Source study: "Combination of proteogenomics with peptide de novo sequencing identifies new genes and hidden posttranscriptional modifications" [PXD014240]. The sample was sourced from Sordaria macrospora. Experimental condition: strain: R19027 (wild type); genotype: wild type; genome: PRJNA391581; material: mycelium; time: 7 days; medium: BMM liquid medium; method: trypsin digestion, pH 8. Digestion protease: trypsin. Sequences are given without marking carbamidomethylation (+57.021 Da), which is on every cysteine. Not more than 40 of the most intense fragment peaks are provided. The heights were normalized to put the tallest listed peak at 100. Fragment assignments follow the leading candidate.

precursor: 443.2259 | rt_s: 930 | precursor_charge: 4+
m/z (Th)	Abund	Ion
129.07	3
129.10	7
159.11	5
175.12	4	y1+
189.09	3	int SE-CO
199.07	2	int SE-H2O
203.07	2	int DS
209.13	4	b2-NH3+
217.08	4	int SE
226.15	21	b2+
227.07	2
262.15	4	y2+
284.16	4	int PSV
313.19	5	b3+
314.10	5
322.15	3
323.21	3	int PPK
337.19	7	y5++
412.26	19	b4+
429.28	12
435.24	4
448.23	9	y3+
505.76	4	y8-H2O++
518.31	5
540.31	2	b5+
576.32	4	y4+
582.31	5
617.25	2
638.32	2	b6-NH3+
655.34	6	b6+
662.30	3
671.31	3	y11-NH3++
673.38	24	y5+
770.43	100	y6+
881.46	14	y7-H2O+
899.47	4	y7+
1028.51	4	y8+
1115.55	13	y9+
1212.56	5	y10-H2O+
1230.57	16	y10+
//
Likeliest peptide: KPSVQDSEEPPKWSR
Assignment confidence: 99%
Could also be: none found
Molecular formula: C77H120N22O26
Precursor error: +0.0 ppm
Matched intensity: 84%
Backbone bonds with an ion: 13 of 14
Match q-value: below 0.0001
Protein's organism: Sordaria macrospora
Precursor neutral mass: 1768.874 Da